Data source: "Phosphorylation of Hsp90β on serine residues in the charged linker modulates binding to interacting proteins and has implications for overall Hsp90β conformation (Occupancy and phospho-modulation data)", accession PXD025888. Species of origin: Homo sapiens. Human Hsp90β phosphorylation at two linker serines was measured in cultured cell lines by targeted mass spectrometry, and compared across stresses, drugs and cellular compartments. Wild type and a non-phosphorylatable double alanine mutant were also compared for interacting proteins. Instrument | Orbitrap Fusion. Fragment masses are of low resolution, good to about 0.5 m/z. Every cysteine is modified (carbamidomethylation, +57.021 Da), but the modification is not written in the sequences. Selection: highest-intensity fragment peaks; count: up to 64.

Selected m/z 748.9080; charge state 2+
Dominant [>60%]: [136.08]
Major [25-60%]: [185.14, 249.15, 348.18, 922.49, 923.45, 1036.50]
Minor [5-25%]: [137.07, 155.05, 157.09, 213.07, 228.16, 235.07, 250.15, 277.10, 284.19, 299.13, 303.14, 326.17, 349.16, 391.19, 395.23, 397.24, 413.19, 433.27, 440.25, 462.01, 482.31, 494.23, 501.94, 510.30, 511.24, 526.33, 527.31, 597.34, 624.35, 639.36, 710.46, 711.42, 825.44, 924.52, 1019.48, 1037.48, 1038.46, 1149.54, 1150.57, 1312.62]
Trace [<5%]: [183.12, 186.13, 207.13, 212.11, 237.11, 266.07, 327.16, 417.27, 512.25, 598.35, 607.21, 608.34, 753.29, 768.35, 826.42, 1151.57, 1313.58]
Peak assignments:
  155.05 y1
  284.19 y2
  413.19 y3
  526.33 y4
  597.34 y5
  710.46 y6
  825.44 y7
  922.49 y8
  462.01 y8^2+
  1036.50 y9
  1149.54 y10
  1312.62 y11
  185.14 b2
  348.18 b3
  266.07 y2-18
  395.23 y3-18
  1019.48 y9-17
  157.09 a2
  433.27 a4
  136.08 immonium Y
  527.31 y4 isotope
  598.35 y5 isotope
  711.42 y6 isotope
  826.42 y7 isotope
  923.45 y8 isotope
  1037.48 y9 isotope
  1150.57 y10 isotope
  1313.58 y11 isotope
Rank 1: LAYINPDLALEEK[+8.0142]
Confidence: 0.99
Close rivals: none close
Modified residues: a heavy SILAC label on K13 | Monoisotopic mass: 1495.8014 Da | Mass error: +0.1 ppm | Protein's organism: Homo sapiens | Measured neutral mass: 1495.801 Da | Stretches of unproven order: L1-A2